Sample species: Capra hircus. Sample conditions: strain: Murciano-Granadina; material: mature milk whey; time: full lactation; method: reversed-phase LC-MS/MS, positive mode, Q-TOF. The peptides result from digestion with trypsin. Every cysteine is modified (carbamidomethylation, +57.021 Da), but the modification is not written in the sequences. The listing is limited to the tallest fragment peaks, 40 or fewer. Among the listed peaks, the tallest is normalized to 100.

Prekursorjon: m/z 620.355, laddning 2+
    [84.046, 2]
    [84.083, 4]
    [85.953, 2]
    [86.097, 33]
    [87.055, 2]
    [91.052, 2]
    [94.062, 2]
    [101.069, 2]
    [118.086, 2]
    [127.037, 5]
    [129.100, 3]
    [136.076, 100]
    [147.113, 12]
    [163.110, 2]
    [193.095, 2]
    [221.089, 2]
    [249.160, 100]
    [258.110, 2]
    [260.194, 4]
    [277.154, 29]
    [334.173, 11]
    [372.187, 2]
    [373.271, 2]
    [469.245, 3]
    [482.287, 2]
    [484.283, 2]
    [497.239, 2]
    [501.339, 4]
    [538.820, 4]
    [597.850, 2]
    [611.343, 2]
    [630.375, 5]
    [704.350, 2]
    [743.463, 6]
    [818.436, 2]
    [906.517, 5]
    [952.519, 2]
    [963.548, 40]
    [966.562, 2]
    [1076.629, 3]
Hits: {"YLGYLEQLLK": "99%"}
Modifications: none
Chemical formula: C60H94N12O16
Monoisotopic mass: 1238.6911 Da
Explained intensity: 90%
Backbone bonds with an ion: 8 of 9
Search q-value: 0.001
Measured neutral mass: 1238.695 Da
Residues the ladder does not order: Q7-L8
Ion assignments: 84.046 Imm-E-H2O, 86.097 Imm-L/I, 101.069 Imm-Q, 136.076 Imm-Y, 147.113 y1, 249.160 a2, 258.110 int. EQ, 260.194 y2, 277.154 b2, 334.173 b3, 469.245 a4, 497.239 b4, 501.339 y4, 538.820 y9++, 611.343 parent-H2O++, 630.375 y5, 743.463 y6, 906.517 y7, 963.548 y8, 1076.629 y9